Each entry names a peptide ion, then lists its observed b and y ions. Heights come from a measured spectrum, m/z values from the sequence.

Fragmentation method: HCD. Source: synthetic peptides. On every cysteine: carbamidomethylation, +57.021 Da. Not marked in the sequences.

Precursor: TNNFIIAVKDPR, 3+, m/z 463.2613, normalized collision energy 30
(175.119 53) [y1],
(216.098 108) [b2],
(258.150 5) [y4++],
(272.172 999) [y2],
(307.685 5) [y5++],
(330.141 22) [b3],
(343.203 25) [y6++],
(387.199 15) [y3],
(399.745 23) [y7++],
(456.287 12) [y8++],
(477.209 21) [b4],
(515.294 24) [y4],
(529.821 6) [y9++],
(586.843 8) [y10++],
(590.293 5) [b5],
(614.362 31) [y5],
(643.864 8) [y11++],
(685.399 81) [y6],
(798.483 74) [y7],
(911.567 24) [y8]

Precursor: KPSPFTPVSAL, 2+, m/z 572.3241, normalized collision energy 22
(132.102 498) [y1],
(203.139 656) [y2],
(226.155 87) [b2],
(290.171 566) [y3],
(313.187 114) [b3],
(378.208 100) [b7++],
(389.239 17) [y4],
(427.742 104) [b8++],
(471.258 417) [b9++],
(486.292 704) [y5],
(506.777 999) [b10++],
(557.308 94) [b5],
(587.340 69) [y6],
(658.356 725) [b6],
(755.409 16) [b7],
(831.461 63) [y8],
(854.477 960) [b8],
(918.493 49) [y9],
(941.509 651) [b9],
(1012.546 623) [b10],
(1015.546 6) [y10]

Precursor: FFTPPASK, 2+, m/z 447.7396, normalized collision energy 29
(147.113 34) [y1],
(234.145 71) [y2],
(250.147 95) [y5++],
(295.144 346) [b2],
(300.671 22) [y6++],
(305.182 31) [y3],
(396.192 50) [b3],
(402.235 380) [y4],
(499.287 999) [y5],
(600.335 798) [y6],
(747.404 117) [y7]

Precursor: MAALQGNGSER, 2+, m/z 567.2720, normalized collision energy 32
(175.119 95) [y1],
(203.085 534) [b2],
(274.122 925) [b3],
(304.162 17) [y2],
(374.173 70) [y7++],
(387.206 102) [b4],
(391.194 28) [y3],
(430.715 75) [y8++],
(448.215 103) [y4],
(466.233 17) [y9++],
(501.752 17) [y10++],
(515.265 24) [b5],
(562.258 115) [y5],
(619.279 999) [y6],
(747.338 949) [y7],
(860.422 432) [y8],
(931.459 488) [y9],
(1002.496 172) [y10]

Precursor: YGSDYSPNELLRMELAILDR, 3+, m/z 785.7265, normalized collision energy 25
(175.119 102) [y1],
(221.092 427) [b2],
(308.124 191) [b3],
(403.230 23) [y3],
(423.151 405) [b4],
(516.314 39) [y4],
(558.813 54) [y9++],
(586.214 173) [b5],
(587.351 67) [y5],
(615.355 71) [y10++],
(671.897 68) [y11++],
(673.246 110) [b6],
(698.331 25) [b12++],
(700.435 61) [y6],
(793.440 49) [y13++],
(841.967 999) [y14++],
(885.483 971) [y15++],
(960.518 28) [y8],
(967.014 347) [y16++],
(1024.528 200) [y17++],
(1068.044 244) [y18++],
(1096.554 225) [y19++]

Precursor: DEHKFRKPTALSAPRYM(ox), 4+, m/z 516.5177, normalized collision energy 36
(166.053 46) [y1],
(245.077 35) [b2],
(291.639 441) [y4++],
(327.157 46) [y5++],
(329.117 44) [y2],
(380.537 9) [b9+++],
(382.136 129) [b3],
(404.216 56) [b10+++],
(407.204 3) [b6++],
(441.910 96) [b11+++],
(470.921 63) [b12+++],
(471.251 65) [b7++],
(485.218 41) [y3],
(494.600 45) [b13+++],
(510.231 37) [b4],
(519.778 8) [b8++],
(570.301 31) [b9++],
(578.985 33) [b15+++],
(582.270 999) [y4],
(605.820 196) [b10++],
(606.998 11) [y15+++],
(633.339 9) [b16+++],
(653.308 132) [y5],
(657.299 13) [b5],
(662.362 89) [b11++],
(705.878 127) [b12++],
(740.340 253) [y6],
(813.400 8) [b6],
(853.424 11) [y7],
(941.495 5) [b7]